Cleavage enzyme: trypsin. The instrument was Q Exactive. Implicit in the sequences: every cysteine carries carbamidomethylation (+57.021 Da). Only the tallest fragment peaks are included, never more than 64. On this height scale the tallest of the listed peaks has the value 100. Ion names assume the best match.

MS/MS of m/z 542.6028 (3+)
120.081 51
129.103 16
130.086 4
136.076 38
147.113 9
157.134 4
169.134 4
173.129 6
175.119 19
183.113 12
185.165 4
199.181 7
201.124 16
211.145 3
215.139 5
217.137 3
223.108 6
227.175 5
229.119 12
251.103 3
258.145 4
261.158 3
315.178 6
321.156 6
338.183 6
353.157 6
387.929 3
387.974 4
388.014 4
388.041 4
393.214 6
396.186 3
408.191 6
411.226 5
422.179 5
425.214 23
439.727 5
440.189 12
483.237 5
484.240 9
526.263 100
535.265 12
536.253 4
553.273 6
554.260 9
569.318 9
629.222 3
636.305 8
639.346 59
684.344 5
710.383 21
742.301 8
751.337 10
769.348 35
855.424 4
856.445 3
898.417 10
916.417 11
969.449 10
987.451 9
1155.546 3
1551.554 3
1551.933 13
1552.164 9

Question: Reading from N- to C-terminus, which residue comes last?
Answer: Arginine (R)

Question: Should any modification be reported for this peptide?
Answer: None.

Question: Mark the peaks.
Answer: y4 at 526.263, y5 at 639.346, immonium F at 120.081, immonium Y at 136.076, b7 at 769.348, y3 at 425.214, y6 at 710.383, y1 at 175.119, int. SI at 201.124, int. SI-18 at 183.113, b4 at 440.189, b5-18 at 535.265, b8 at 916.417, b9-18 at 969.449, b7-18 at 751.337, b9 at 987.451, b6-18 at 636.305, int. SI-28 at 173.129, b3 at 353.157, y3-17 at 408.191, y2 at 338.183, int. SY-28 at 223.108, y2-17 at 321.156, b5 at 553.273, b4-18 at 422.179, int. IT at 215.139, int. SY at 251.103

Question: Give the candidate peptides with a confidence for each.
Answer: NTHSITDFAITSYR
Estimated probability: 0.99